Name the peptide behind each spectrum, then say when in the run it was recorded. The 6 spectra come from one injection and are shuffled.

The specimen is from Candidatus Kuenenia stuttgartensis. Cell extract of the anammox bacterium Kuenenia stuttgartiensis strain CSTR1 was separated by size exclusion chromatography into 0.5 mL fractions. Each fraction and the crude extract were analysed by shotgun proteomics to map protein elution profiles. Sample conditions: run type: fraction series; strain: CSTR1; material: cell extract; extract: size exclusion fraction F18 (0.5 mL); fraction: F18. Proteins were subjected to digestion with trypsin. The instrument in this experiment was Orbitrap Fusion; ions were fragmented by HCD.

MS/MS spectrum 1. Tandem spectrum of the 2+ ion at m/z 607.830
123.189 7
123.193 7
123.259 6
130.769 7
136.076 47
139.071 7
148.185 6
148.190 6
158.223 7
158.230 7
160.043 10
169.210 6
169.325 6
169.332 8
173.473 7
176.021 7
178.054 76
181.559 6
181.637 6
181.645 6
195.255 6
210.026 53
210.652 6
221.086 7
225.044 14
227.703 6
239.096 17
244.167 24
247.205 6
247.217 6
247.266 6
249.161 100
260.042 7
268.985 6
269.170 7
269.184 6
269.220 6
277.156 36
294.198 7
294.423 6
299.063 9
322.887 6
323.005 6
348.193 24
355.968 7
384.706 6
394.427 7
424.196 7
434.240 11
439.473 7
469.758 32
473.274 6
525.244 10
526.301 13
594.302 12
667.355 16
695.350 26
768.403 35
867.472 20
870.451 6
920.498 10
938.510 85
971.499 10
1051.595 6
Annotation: 244.167 -> y2+; 473.274 -> y4+; 667.355 -> y5+; 768.403 -> y6+; 384.706 -> y6++; 867.472 -> y7+; 434.240 -> y7++; 938.510 -> y8+; 469.758 -> y8++; 1051.595 -> y9+; 526.301 -> y9++; 277.156 -> b2+; 348.193 -> b3+; 870.451 -> b7+; 971.499 -> b8+; 920.498 -> y8-H2O+; 249.161 -> a2+; 424.196 -> internal-TH(+57.02)Q; 525.244 -> internal-TH(+57.02)QT; 136.076 -> imm. Y
Putative peptide: YIAVTH(+57.02)QTPK (fairly confident, 90%)
RT (min): 14.7

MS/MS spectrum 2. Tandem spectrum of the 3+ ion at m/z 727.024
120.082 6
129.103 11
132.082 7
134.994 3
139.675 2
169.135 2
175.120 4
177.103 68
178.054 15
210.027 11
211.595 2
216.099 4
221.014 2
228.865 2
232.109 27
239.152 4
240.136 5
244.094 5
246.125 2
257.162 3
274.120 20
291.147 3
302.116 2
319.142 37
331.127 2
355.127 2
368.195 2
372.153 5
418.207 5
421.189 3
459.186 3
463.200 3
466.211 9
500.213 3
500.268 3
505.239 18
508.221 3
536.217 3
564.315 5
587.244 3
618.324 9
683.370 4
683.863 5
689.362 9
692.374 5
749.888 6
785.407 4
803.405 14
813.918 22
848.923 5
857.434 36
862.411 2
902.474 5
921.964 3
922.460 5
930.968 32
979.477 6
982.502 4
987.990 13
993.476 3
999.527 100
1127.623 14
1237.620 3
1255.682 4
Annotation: 175.120 -> y1+; 418.207 -> y4+; 505.239 -> y5+; 618.324 -> y6+; 689.362 -> y7+; 803.405 -> y8+; 902.474 -> y9+; 999.527 -> y10+; 500.268 -> y10++; 1127.623 -> y11+; 564.315 -> y11++; 1255.682 -> y12+; 692.374 -> y13++; 749.888 -> y14++; 785.407 -> y15++; 813.918 -> y16++; 857.434 -> y17++; 930.968 -> y18++; 987.990 -> y19++; 319.142 -> b2+; 466.211 -> b3+; 982.502 -> y10-NH3+; 683.370 -> y13-H2O++; 683.863 -> y13-NH3++; 848.923 -> y17-NH3++; 921.964 -> y18-H2O++; 922.460 -> y18-NH3++; 979.477 -> y19-NH3++; 302.116 -> b2-NH3+; 536.217 -> b4-NH3+; 177.103 -> a1+; 291.147 -> a2+; 216.099 -> internal-SGA; 244.094 -> internal-DQ; 257.162 -> internal-QK; 331.127 -> internal-SGAD; 372.153 -> internal-DQQ; 120.082 -> imm. F
Putative peptide: (+57.02)-FNFSGADQQKPVNAISGGER (fairly confident, 85%)
RT (min): 22.1

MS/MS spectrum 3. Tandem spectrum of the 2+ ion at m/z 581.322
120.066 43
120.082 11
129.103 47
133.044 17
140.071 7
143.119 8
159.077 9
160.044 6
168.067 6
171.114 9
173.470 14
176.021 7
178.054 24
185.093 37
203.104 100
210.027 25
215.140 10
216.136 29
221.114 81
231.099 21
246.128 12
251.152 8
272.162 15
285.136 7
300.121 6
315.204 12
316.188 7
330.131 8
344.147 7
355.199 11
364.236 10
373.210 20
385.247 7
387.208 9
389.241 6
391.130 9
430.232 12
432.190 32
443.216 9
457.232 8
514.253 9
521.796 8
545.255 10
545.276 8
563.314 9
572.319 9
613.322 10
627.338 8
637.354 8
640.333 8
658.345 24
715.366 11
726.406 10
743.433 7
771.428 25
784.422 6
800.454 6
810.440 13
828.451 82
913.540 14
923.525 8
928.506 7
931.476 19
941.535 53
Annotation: 120.066 -> y1+; 221.114 -> y2+; 216.136 -> b2+; 315.204 -> b3+; 430.232 -> b4+; 545.255 -> b5+; 658.345 -> b6+; 771.428 -> b7+; 828.451 -> b8+; 941.535 -> b9+; 521.796 -> b10++; 203.104 -> y2-H2O+; 316.188 -> y3-H2O+; 373.210 -> y4-H2O+; 928.506 -> y9-H2O+; 640.333 -> b6-H2O+; 810.440 -> b8-H2O+; 923.525 -> b9-H2O+; 743.433 -> a7+; 800.454 -> a8+; 913.540 -> a9+; 572.319 -> prec-H2O++; 143.119 -> internal-LG-CO; 171.114 -> internal-LG; 215.140 -> internal-LT; 272.162 -> internal-GLT; 330.131 -> internal-VDD; 344.147 -> internal-DDI; 385.247 -> internal-LGLT; 443.216 -> internal-VDDI; 457.232 -> internal-DDIL
Putative peptide: SKVDDILGLTT (confident, 99%)
RT (min): 27.5

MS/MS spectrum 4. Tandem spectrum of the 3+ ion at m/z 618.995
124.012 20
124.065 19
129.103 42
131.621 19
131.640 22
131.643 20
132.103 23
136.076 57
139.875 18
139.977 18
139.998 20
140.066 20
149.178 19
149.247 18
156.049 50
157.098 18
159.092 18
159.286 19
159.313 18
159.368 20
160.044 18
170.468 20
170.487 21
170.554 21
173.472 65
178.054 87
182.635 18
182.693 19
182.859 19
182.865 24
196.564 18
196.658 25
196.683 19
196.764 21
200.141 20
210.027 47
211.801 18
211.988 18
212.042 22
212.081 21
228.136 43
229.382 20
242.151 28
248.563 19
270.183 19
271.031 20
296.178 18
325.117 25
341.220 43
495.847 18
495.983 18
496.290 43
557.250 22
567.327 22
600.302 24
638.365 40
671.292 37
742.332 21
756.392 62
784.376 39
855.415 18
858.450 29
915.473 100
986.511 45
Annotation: 132.103 -> y1+; 496.290 -> y4+; 567.327 -> y5+; 638.365 -> y6+; 858.450 -> y8+; 915.473 -> y9+; 986.511 -> y10+; 157.098 -> b2+; 270.183 -> b3+; 756.392 -> b8+; 341.220 -> y3-H2O+; 129.103 -> a2+; 242.151 -> internal-LAG; 136.076 -> imm. Y
Putative peptide: GVIQSAAELAGGYAAHNLL (confident, 99%)
RT (min): 33.9

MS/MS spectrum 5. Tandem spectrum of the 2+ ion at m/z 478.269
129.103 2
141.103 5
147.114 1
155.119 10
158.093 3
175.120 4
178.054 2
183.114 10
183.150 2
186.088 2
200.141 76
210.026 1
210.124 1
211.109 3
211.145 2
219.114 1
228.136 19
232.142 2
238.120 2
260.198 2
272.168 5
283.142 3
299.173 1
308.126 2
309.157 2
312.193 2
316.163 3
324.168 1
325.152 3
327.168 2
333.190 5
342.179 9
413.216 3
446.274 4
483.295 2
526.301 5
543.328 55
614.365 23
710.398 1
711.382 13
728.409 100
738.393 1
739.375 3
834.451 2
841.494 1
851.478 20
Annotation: 175.120 -> y1+; 232.142 -> y2+; 333.190 -> y3+; 446.274 -> y4+; 543.328 -> y5+; 272.168 -> y5++; 614.365 -> y6+; 728.409 -> y7+; 841.494 -> y8+; 228.136 -> b2+; 342.179 -> b3+; 413.216 -> b4+; 158.093 -> y1-NH3+; 316.163 -> y3-NH3+; 526.301 -> y5-NH3+; 299.173 -> y6-NH3++; 710.398 -> y7-H2O+; 711.382 -> y7-NH3+; 210.124 -> b2-H2O+; 211.109 -> b2-NH3+; 324.168 -> b3-H2O+; 325.152 -> b3-NH3+; 200.141 -> a2+; 183.150 -> internal-PI-CO; 186.088 -> internal-NA; 211.145 -> internal-PI; 283.142 -> internal-NAP; 312.193 -> internal-PIT
Putative peptide: NINAPITGR (confident, 99%)
RT (min): 16.4

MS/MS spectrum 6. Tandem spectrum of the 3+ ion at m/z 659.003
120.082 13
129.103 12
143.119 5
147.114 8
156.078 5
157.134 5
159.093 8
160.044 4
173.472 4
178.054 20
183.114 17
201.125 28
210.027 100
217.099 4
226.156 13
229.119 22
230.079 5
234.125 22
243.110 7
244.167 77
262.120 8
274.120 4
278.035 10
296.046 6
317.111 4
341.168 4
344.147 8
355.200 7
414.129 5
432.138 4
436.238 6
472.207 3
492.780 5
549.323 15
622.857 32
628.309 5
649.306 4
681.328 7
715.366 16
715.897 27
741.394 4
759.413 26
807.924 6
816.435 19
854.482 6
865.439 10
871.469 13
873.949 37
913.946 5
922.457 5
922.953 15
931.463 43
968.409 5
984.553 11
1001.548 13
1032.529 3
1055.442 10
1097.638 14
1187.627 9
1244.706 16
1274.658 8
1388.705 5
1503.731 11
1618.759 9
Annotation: 147.114 -> y1+; 244.167 -> y2+; 715.366 -> y7+; 871.469 -> y8+; 436.238 -> y8++; 984.553 -> y9+; 492.780 -> y9++; 1097.638 -> y10+; 549.323 -> y10++; 1244.706 -> y11+; 622.857 -> y11++; 715.897 -> y12++; 759.413 -> y13++; 816.435 -> y14++; 873.949 -> y15++; 931.463 -> y16++; 229.119 -> b2+; 344.147 -> b3+; 129.103 -> y1-H2O+; 226.156 -> y2-H2O+; 355.200 -> y3-H2O+; 807.924 -> y14-NH3++; 865.439 -> y15-NH3++; 922.457 -> y16-H2O++; 922.953 -> y16-NH3++; 201.125 -> a2+; 230.079 -> internal-DN; 274.120 -> internal-SW; 317.111 -> internal-DNS; 432.138 -> internal-DDNS; 472.207 -> internal-PSGTE; 120.082 -> imm. F; 159.093 -> imm. W
Putative peptide: LDDNSWFLIRPSGTEPK (confident, 99%)
RT (min): 27.2